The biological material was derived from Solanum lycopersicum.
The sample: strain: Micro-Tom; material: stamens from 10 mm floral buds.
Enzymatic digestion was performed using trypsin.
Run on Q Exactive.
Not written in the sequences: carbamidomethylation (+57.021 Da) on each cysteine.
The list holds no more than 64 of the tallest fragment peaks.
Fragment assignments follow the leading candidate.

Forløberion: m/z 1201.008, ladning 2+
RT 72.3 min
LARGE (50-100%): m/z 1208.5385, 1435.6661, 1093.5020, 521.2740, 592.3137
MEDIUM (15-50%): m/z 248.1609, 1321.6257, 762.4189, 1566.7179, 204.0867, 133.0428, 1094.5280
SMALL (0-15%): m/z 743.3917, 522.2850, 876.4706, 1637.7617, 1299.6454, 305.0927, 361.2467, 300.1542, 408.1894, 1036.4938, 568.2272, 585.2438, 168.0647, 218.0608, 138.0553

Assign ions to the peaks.
248.1609 y2 +TK, 361.2467 y3 +L, 521.2740 y4 +C, 592.3137 y5 +A, 762.4189 y7 +GL, 876.4706 y8 +N, 1036.4938 y9 +C, 1093.5020 y10 +G, 1208.5385 y11 +D, 1321.6257 y12 +I, 1435.6661 y13 +N, 1566.7179 y14 +M, 1637.7617 y15 +A, 300.1542 b3 +EGI, 218.0608 int CG, 305.0927 int CGS, 133.0428 imm. C(cam)

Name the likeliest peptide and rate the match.
EGICGSCAMNIDGCNGLACLTK (99%)

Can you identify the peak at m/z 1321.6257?
At m/z 1321.6257 the ion is y12, which denotes the last 12 residues (IDGCNGLACLTK), charge 1+.